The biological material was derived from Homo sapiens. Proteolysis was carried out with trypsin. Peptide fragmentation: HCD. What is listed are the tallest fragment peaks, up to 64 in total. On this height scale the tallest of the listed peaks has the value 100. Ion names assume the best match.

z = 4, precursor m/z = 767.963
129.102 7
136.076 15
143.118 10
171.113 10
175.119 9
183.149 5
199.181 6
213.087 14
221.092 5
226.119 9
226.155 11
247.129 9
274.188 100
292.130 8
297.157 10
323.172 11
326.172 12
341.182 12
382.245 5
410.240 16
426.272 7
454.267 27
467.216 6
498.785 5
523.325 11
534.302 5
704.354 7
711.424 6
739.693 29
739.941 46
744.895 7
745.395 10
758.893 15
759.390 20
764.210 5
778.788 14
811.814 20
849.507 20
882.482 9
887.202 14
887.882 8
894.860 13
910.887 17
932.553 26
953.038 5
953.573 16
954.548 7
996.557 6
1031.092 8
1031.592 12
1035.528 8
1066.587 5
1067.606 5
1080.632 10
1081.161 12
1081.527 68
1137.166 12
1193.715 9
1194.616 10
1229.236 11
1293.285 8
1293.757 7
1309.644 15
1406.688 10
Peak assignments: 175.12 [y1 +R], 274.19 [y2 +V], 778.79 [y21+++], 811.81 [y22+++ +V], 849.51 [y23+++ +I], 887.20 [y24+++ +L], 910.89 [y25+++ +A], 953.57 [y26+++ +Q], 739.69 [y27++++ +P], 410.24 [b4], 523.33 [b5 +L], 932.55 [b26+++], 1080.63 [y19-H2O++], 183.15 [a2], 382.25 [a4], 297.16 [int. PQA], 426.27 [int. QALI], 739.94 [y27++++ isotope]
Peptide candidates:
1. LPQALIVGVKKGGTRAVLEFIRVHPDVR: 0.90
PTMs: none | Monoisotopic mass: 3067.8135 Da | Intensity explained: 43% | Bonds covered: 9 of 27 | Protein: Heparan sulfate glucosamine 3-O-sulfotransferase 2 (HS3ST2, Q9Y278) | Position in protein: 114-141 | Species: Homo sapiens